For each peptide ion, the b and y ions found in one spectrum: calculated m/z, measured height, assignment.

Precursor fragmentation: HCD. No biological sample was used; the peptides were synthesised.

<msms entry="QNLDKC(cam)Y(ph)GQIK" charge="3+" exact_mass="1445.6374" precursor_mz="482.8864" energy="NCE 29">
<moz>546.233 147.113 488.720 848.337 602.775 688.307 424.672 445.277 659.797 471.220 260.197 243.109 650.773 599.315 1091.459</moz>
<rel>1000 790 760 690 680 620 480 380 310 210 200 90 70 60 50</rel>
<ion>"y8²⁺" "y1" "y7²⁺" "y6" "y9²⁺" "y5" "y6²⁺" "y4" "y10²⁺" "b4" "y2" "b2" "b10²⁺" "b5" "y8"</ion>
</msms>

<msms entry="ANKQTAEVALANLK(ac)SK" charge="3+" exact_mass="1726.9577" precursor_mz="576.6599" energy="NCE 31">
<moz>702.414 815.499 631.377 743.368 886.536 913.474 404.250 517.334 421.722 842.437 372.188 457.241 614.326 234.145 985.604 408.253 186.087 147.113 442.241 543.289 1026.558</moz>
<rel>1000 610 540 410 410 300 270 200 180 170 130 130 110 100 70 60 50 30 30 30 20</rel>
<ion>"y6" "y7" "y5" "b7" "y8" "b9" "y3" "y4" "b8²⁺" "b8" "b7²⁺" "b9²⁺" "b6" "y2" "y9" "y7²⁺" "b2" "y1" "b4" "b5" "b10"</ion>
</msms>

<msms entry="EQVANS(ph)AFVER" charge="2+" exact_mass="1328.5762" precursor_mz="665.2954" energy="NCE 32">
<moz>258.108 973.414 621.336 550.298 403.230 311.171 304.162 175.119 1072.482 788.334 357.177 902.377 487.211 451.692</moz>
<rel>1000 580 460 430 420 410 360 320 320 210 190 160 70 30</rel>
<ion>"b2" "y8" "y5" "y4" "y3" "y5²⁺" "y2" "y1" "y9" "y6" "b3" "y7" "y8²⁺" "y7²⁺"</ion>
</msms>

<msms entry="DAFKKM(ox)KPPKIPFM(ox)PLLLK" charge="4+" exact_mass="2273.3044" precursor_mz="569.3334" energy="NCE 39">
<moz>147.113 583.418 260.197 373.281 187.071 974.574 187.144 292.213 650.876 590.330 487.791 564.639 705.433 772.937 433.234 730.453 846.454 486.365 562.335 334.140 481.760 515.627 594.334 699.402 737.365 865.460 877.522 596.990 434.253 466.604 1087.658 365.730 439.264</moz>
<rel>1000 950 465 394 313 283 202 172 172 162 151 151 151 151 131 131 131 111 111 101 101 81 81 81 71 71 61 51 40 40 40 30 30</rel>
<ion>"y1" "y5" "y2" "y3" "b2" "y8" "y3²⁺" "y5²⁺" "b11²⁺" "b5" "y8²⁺" "b14³⁺" "y12²⁺" "b13²⁺" "b7²⁺" "y6" "b14²⁺" "y4" "y14³⁺" "b3" "b8²⁺" "b13³⁺" "b10²⁺" "b12²⁺" "b6" "b7" "y7" "b15³⁺" "b11³⁺" "b12³⁺" "y9" "y6²⁺" "y7²⁺"</ion>
</msms>

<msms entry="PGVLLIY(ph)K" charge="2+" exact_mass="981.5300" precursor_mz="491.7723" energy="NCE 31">
<moz>390.142 155.081 254.150 729.395 616.311 503.227 885.485 367.234 828.463 480.318 147.113 593.402</moz>
<rel>1000 840 740 730 700 650 560 290 200 170 90 40</rel>
<ion>"y2" "b2" "b3" "y5" "y4" "y3" "y7" "b4" "y6" "b5" "y1" "b6"</ion>
</msms>

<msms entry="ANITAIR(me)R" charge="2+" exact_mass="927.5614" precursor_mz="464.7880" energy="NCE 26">
<moz>186.087 175.119 754.457 630.405 372.248 429.269 299.171 529.357 315.706 400.219 458.320 471.256 743.489 345.236 265.182 584.340</moz>
<rel>1000 780 500 440 370 300 180 180 160 130 120 90 90 70 40 40</rel>
<ion>"b2" "y1" "b7" "y5" "y6²⁺" "y7²⁺" "b3" "y4" "y5²⁺" "b4" "y3" "b5" "y6" "y2" "y4²⁺" "b6"</ion>
</msms>

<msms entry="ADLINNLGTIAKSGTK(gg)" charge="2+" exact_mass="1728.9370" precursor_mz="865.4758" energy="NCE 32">
<moz>976.542 300.155 705.389 634.352 1317.712 261.156 1089.626 1203.669 506.257 919.521 818.473 362.203 754.409 641.325 413.239 187.071 419.225 527.282</moz>
<rel>1000 700 520 380 370 340 330 290 260 240 210 130 130 120 110 60 60 50</rel>
<ion>"y9" "b3" "y6" "y5" "y12" "y1" "y10" "y11" "y4" "y8" "y7" "y2" "b7" "b6" "b4" "b2" "y3" "b5"</ion>
</msms>

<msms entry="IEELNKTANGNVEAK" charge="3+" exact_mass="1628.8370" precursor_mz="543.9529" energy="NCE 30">
<moz>903.453 243.134 731.368 802.405 617.325 218.150 573.299 147.113 372.177 485.261 629.841 694.362 347.193 560.304 446.261 1145.591 727.398 516.278 642.333 899.483</moz>
<rel>1000 980 950 680 620 490 450 440 420 410 270 240 210 160 140 110 100 90 70 70</rel>
<ion>"y9" "b2" "y7" "y8" "y6" "y2" "y11²⁺" "y1" "b3" "b4" "y12²⁺" "y13²⁺" "y3" "y5" "y4" "y11" "b6" "y10²⁺" "b12²⁺" "b8"</ion>
</msms>

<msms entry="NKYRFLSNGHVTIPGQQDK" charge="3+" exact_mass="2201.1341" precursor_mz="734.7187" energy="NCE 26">
<moz>672.331 609.312 658.847 886.463 709.378 765.912 985.531 785.415 147.113 262.140 1080.558 561.799 971.008</moz>
<rel>1000 722 611 500 444 333 222 167 111 111 111 56 56</rel>
<ion>"y6" "b10²⁺" "b11²⁺" "y8" "b5" "b13²⁺" "y9" "y7" "y1" "y2" "b9" "y10²⁺" "b17²⁺"</ion>
</msms>

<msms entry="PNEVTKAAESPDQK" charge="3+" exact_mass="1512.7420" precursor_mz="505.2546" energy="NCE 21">
<moz>620.296 275.171 651.830 708.852</moz>
<rel>1000 400 400 400</rel>
<ion>"b12²⁺" "y2" "y12²⁺" "y13²⁺"</ion>
</msms>

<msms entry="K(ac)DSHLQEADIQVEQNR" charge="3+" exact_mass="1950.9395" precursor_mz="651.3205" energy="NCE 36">
<moz>645.331 1066.480 773.390 546.263 623.315 751.373 417.220 510.231 440.712 533.744 880.416 376.190 951.453 175.119 886.474 1001.501 1179.564 289.162 476.230 286.140 1072.538 312.161</moz>
<rel>1000 820 680 670 340 300 280 280 260 230 210 140 140 130 130 120 110 90 70 60 40 20</rel>
<ion>"y5" "b9" "y6" "y4" "b5" "b6" "y3" "b4" "b7²⁺" "b9²⁺" "b7" "b6²⁺" "b8" "y1" "y7" "y8" "b10" "y2" "b8²⁺" "b2" "y9" "b5²⁺"</ion>
</msms>

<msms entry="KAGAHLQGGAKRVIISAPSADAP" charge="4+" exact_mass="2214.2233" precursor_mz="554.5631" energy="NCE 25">
<moz>677.048 116.071 700.727 829.994 553.665 615.027 187.108 638.706 1015.069 586.016 750.960 794.476</moz>
<rel>1000 396 385 121 99 88 66 66 66 44 22 11</rel>
<ion>"b21³⁺" "y1" "b22³⁺" "b17²⁺" "b17³⁺" "b19³⁺" "y2" "b20³⁺" "b21²⁺" "b18³⁺" "b15²⁺" "b16²⁺"</ion>
</msms>

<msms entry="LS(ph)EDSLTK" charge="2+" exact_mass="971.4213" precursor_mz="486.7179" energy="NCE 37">
<moz>248.160 448.277 147.113 563.304 361.245 692.346 281.090 859.344</moz>
<rel>1000 550 450 450 250 140 50 40</rel>
<ion>"y2" "y4" "y1" "y5" "y3" "y6" "b2" "y7"</ion>
</msms>

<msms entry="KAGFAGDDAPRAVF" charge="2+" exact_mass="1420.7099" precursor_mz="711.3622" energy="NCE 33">
<moz>660.383 1018.495 947.458 1222.585 1293.622 775.410 589.346 762.342 628.823 200.139 404.229 475.266 647.315 1165.564 890.437 257.161 543.770 579.289 833.379 166.086 532.288 265.155 492.293 930.432</moz>
<rel>1000 763 742 742 639 443 289 237 227 216 186 186 165 165 144 134 103 103 93 52 41 31 31 21</rel>
<ion>"y6" "y10" "y9" "y12" "y13" "y7" "y5" "b8" "b13²⁺" "b2" "b4" "b5" "b7" "y11" "y8" "b3" "b11²⁺" "b12²⁺" "b9" "y1" "b6" "y2" "y4" "b10"</ion>
</msms>